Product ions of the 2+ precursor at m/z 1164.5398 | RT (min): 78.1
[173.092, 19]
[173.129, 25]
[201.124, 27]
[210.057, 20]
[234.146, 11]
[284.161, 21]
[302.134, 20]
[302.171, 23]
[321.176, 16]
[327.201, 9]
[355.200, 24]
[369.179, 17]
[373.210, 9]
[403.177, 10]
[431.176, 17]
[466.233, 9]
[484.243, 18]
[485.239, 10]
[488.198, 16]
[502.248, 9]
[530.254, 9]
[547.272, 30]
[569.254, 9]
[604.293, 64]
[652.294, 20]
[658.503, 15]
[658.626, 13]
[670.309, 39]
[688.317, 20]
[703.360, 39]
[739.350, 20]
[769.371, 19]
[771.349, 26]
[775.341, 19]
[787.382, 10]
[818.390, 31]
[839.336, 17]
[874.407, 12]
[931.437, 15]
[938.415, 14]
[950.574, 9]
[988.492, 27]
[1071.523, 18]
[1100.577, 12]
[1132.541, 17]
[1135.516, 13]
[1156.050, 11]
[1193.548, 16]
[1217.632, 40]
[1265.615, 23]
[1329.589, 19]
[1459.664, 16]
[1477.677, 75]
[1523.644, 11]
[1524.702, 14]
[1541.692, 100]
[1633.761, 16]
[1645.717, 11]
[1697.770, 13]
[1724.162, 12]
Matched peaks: y_2 (234.146); y_3 (321.176); y_5 (547.272); y_6 (604.293); y_7 (703.360); y_8 (818.390); y_10 (988.492); y_11 (1135.516); y_13 (1329.589); y_15 (1541.692); y_15 2+ (771.349); y_17 (1697.770); b_2 (201.124); b_3 (302.171); b_4 (373.210); b_5 (502.248); b_7 (688.317); b_8 (787.382); b_12 (1193.548); y_5-NH3 (530.254); y_11-CH4SO (1071.523); y_13-CH4SO (1265.615); y_15-CH4SO 2+ (739.350); b_3-H2O (284.161); b_4-H2O (355.200); b_5-H2O (484.243); b_7-H2O (670.309); b_8-H2O (769.371); a_2 (173.129); prec-CH4SO 2+ (1132.541); int TA (173.092); int TAE (302.134); int GVPD (369.179); int TAEE (431.176)
Candidates:
#1 TVTAEEGVPDGHM(ox)GLDVGPESSK: confident
Precursor mass error: +2.7 ppm
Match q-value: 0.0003
Taxon: Caenorhabditis elegans
Residues the ladder does not order: T1-V2, P9-D10, G11-H12, G14-L15, P19-E20, S22-K23

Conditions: Organisms in this study: Caenorhabditis elegans and Homo sapiens. The proteins were cleaved with trypsin. Mass spectrometer Q Exactive HF, fragmentation HCD.